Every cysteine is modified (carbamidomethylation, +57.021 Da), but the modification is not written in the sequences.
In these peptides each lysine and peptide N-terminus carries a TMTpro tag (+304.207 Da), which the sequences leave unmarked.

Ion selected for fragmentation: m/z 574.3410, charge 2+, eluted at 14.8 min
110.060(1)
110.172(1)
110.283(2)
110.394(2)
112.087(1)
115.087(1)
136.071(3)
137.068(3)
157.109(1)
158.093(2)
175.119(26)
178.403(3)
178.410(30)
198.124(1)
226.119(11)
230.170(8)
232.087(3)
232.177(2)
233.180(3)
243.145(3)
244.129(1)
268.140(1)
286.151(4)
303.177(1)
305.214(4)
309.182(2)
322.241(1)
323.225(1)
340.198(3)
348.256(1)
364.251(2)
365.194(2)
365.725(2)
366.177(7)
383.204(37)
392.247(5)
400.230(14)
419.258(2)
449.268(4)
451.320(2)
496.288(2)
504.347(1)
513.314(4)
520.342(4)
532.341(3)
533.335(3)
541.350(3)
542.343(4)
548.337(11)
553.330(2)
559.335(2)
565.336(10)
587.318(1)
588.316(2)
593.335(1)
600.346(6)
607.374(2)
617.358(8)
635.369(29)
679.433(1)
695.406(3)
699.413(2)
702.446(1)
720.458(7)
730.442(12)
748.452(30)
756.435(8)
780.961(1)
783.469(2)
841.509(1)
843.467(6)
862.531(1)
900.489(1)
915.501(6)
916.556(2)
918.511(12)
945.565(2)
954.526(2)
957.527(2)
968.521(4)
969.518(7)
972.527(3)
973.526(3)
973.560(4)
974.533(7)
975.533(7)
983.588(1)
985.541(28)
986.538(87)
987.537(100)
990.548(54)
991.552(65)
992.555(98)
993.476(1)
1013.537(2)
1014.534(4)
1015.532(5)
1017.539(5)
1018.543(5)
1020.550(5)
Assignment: SGVSLPQR (almost certain)
Modified residues: only the fixed ones | Elemental formula: C43[13C]7H87N13[15N]2O15 | Theoretical neutral mass: 1146.6682 Da | Mass error: -0.6 ppm | Share of listed intensity explained: 28% | Bonds covered: 7 of 7 | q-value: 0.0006 | Species: Homo sapiens | Neutral mass: 1146.667 Da
Ions assigned: R-NH3 immonium (112.087), y1-H2O (157.109), y1-NH3 (158.093), y1 (175.119), internal-GVS-H2O (226.119), internal-GVS (244.129), y2-NH3 (286.151), y2 (303.177), cleaved tag (305.214), a1 (364.251), y3-NH3 (383.204), b1 (392.247), y3 (400.230), b2 (449.268), y4-NH3 (496.288), y4 (513.314), a3 (520.342), b3 (548.337), parent-H2O 2+ (565.336), y5 (600.346), a4 (607.374), b4-H2O (617.358), b4 (635.369), y6 (699.413), a5 (720.458), b5-H2O (730.442), b5 (748.452), y7 (756.435), a7 (945.565), b7 (973.560)

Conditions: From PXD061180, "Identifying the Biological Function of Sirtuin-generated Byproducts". Sample organism: Homo sapiens. The sample: strain: HCT116; material: cell lysate; extract: soluble fraction after 48-58 °C heat gradient; multiplexed treatments: water control, O-acetyl-ADP-ribose, ADP-ribose, nicotinamide, NAD, AMP (1 mM each). Proteins were proteolysed with trypsin. Spectra were recorded on Orbitrap Fusion Lumos using HCD fragmentation.